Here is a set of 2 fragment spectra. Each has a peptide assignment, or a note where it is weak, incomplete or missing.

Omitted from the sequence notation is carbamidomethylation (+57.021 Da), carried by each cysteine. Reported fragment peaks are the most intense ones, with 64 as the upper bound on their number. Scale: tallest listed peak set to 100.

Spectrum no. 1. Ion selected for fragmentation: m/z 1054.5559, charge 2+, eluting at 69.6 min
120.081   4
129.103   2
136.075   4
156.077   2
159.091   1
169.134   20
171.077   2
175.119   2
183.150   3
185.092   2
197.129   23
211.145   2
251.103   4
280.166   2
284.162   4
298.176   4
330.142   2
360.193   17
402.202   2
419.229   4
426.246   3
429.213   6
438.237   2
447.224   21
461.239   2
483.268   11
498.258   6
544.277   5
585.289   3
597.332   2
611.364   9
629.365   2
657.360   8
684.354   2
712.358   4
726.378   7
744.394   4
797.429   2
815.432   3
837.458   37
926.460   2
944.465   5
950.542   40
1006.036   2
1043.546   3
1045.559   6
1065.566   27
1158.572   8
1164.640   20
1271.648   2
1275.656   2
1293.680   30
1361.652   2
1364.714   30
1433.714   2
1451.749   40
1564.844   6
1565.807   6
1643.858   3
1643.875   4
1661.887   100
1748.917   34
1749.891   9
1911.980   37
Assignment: PVYSPLSAEVDLPEKGPGPR 0.99
Mods: none
Chemical formula: C95H150N24O30
Backbone bonds with an ion: 16 of 19
Termini: one end was not made by the enzyme
Stretches of unproven order: P13-E14, P17-P19
Fragment matches:
m/z 175.119: y1 +R
m/z 426.246: y4 +PGP
m/z 483.268: y5 +G
m/z 611.364: y6 +K
m/z 837.458: y8 +PE
m/z 950.542: y9 +L
m/z 1065.566: y10 +D
m/z 1164.640: y11 +V
m/z 1293.680: y12 +E
m/z 1364.714: y13 +A
m/z 1451.749: y14 +S
m/z 726.378: y14++
m/z 1564.844: y15 +L
m/z 1661.887: y16 +P
m/z 1748.917: y17 +S
m/z 1911.980: y18 +Y
m/z 1006.036: y19++ +V
m/z 197.129: b2 +PV
m/z 360.193: b3 +Y
m/z 447.224: b4 +S
m/z 544.277: b5 +P
m/z 657.360: b6 +L
m/z 744.394: b7 +S
m/z 815.432: b8 +A
m/z 944.465: b9 +E
m/z 1043.546: b10 +V
m/z 1158.572: b11 +D
m/z 1271.648: b12 +L
m/z 1643.875: y16-H2O
m/z 429.213: b4-H2O
m/z 926.460: b9-H2O
m/z 169.134: a2
m/z 419.229: a4
m/z 629.365: a6
m/z 1045.559: precursor-H2O++
m/z 183.150: int PL-CO
m/z 185.092: int SP
m/z 211.145: int PL
m/z 251.103: int YS
m/z 280.166: int SPL-H2O
m/z 298.176: int SPL
m/z 461.239: int YSPL
m/z 498.258: int PLSAE
m/z 136.075: immonium Y

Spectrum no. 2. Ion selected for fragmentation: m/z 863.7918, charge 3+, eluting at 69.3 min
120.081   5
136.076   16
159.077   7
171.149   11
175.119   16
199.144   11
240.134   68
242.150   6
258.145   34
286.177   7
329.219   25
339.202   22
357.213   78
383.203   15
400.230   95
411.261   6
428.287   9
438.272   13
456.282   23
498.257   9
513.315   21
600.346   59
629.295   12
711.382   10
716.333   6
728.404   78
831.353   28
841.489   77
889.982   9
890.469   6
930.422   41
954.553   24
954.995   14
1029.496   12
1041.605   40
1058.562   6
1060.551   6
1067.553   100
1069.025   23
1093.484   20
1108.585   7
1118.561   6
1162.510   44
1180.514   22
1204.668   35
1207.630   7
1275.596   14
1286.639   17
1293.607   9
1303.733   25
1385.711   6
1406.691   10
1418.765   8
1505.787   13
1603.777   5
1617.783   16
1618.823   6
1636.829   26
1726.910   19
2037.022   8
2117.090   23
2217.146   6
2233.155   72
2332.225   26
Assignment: ASVVVPEEK(me)MSDVYSILQSIPQR 0.80
Fragment matches:
m/z 175.119: y1 +R
m/z 400.230: y3 +PQ
m/z 513.315: y4 +I
m/z 600.346: y5 +S
m/z 728.404: y6 +Q
m/z 841.489: y7 +L
m/z 1041.605: y9 +SI
m/z 1204.668: y10 +Y
m/z 1303.733: y11 +V
m/z 1418.765: y12 +D
m/z 1505.787: y13 +S
m/z 1636.829: y14 +M
m/z 889.982: y15++ +K(me)
m/z 2037.022: y17 +EE
m/z 1067.553: y18++ +P
m/z 2233.155: y19 +V
m/z 2332.225: y20 +V
m/z 159.077: b2 +AS
m/z 258.145: b3 +V
m/z 357.213: b4 +V
m/z 456.282: b5 +V
m/z 1286.639: b12
m/z 1385.711: b13 +V
m/z 383.203: y3-NH3
m/z 711.382: y6-NH3
m/z 1618.823: y14-H2O
m/z 1207.630: y21-NH3++
m/z 240.134: b3-H2O
m/z 339.202: b4-H2O
m/z 438.272: b5-H2O
m/z 1617.783: b15-H2O
m/z 329.219: a4
m/z 428.287: a5
m/z 171.149: int VV-CO
m/z 199.144: int VV
m/z 242.150: int LQ
m/z 286.177: int SVV
m/z 498.257: int PEEK(me)
m/z 629.295: int PEEK(me)M
m/z 716.333: int PEEK(me)MS
m/z 136.076: immonium Y

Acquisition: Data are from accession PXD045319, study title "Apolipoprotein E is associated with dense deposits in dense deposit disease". Origin (species): Homo sapiens. Conditions of this sample: material: laser-microdissected glomeruli (FFPE kidney biopsy). Protein cleavage by trypsin.